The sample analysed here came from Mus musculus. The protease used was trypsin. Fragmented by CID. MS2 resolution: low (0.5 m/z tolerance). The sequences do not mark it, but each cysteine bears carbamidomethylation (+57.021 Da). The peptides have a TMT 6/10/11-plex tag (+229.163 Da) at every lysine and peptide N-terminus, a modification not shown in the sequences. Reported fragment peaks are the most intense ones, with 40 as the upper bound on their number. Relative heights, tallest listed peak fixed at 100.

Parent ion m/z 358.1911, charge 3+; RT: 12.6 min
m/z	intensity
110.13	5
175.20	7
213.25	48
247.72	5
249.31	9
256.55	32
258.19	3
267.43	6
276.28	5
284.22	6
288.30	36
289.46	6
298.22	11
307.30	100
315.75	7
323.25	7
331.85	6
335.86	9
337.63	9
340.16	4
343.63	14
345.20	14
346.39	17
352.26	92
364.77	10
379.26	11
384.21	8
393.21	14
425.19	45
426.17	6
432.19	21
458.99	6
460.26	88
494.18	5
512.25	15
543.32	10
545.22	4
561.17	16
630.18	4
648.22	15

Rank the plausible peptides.
DDTSHIR (prob. 99%)

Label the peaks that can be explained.
m/z 175.20: y1+
m/z 288.30: y2+
m/z 425.19: y3+
m/z 213.25: y3++
m/z 512.25: y4+
m/z 256.55: y4++
m/z 307.30: y5++
m/z 364.77: y6++
m/z 345.20: b1+
m/z 460.26: b2+
m/z 561.17: b3+
m/z 648.22: b4+
m/z 393.21: b5++
m/z 298.22: y5-H2O++
m/z 543.32: b3-H2O+
m/z 630.18: b4-H2O+
m/z 315.75: b4-H2O++
m/z 384.21: b5-H2O++
m/z 432.19: a2+
m/z 352.26: prec-H2O+++
m/z 110.13: Imm-H
m/z 426.17: y3+ M+1

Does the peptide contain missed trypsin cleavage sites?
Count: 0.

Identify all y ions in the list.
y1, y2, y3, y4, y5 and y6.

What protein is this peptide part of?
Ubiquitin carboxyl-terminal hydrolase 15 (Usp15, Q8R5H1), residues 729 to 735.